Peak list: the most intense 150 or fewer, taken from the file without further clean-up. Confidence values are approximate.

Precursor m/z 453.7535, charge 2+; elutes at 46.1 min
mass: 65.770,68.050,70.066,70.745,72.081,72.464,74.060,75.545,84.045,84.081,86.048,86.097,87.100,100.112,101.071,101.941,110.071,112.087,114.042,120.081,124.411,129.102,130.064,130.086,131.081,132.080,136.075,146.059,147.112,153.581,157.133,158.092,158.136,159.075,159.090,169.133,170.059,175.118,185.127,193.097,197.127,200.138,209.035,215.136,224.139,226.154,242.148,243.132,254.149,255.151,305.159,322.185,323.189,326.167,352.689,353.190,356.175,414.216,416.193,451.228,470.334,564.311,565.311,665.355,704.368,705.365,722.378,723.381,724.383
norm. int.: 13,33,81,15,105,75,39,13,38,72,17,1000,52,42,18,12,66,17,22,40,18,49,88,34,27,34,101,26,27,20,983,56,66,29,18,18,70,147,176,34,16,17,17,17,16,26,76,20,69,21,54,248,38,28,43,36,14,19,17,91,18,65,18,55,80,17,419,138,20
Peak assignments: 175.118 [y1] | 322.185 [y2] | 451.228 [y3] | 564.311 [y4] | 665.355 [y5] | 722.378 [y6] | 185.127 [b2] | 242.148 [b3] | 158.092 [y1-NH3] | 305.159 [y2-NH3] | 704.368 [y6-H2O] | 352.689 [y6-H2O++] | 224.139 [b3-H2O] | 157.133 [a2] | 131.081 [int(GT-CO)] | 159.075 [int(GT)] | 197.127 [int(TI-H2O)] | 215.136 [int(TI)] | 243.132 [int(IE)] | 74.060 [immonium T] | 84.045 [immonium E-H2O] | 86.097 [immonium L/I] | 112.087 [immonium R-NH3] | 120.081 [immonium F] | 87.100 [immonium L/I isotope] | 158.136 [a2 isotope] | 323.189 [y2 isotope] | 353.190 [y6-H2O++ isotope] | 565.311 [y4 isotope] | 705.365 [y6-H2O isotope] | 723.381 [y6 isotope] | 724.383 [y6 2nd isotope]
Suggested sequence: ALGTIEFR
Certainty: very strong, 99%
Close rivals: -
Modified residues: none; Chemical formula: C41H67N11O12; Precursor error: -5.1 ppm; Matched intensity: 75%; Bond coverage: 6 of 7; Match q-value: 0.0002; Organism: Nitrospira moscoviensis; Measured neutral mass: 905.492 Da

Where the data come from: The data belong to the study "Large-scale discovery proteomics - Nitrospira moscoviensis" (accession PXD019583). This one is from Nitrospira moscoviensis. Conditions of this sample: run type: fraction series; strain: M-1; genome: NZ_CP011801.1; material: cells; medium: NOB mineral salts medium with nitrite; setting: membrane bioreactor, steady state; extract: soluble protein fraction, high pH reversed-phase fractionated; fraction: high pH fraction 5. The digestion used trypsin. The measurements were made on Q Exactive.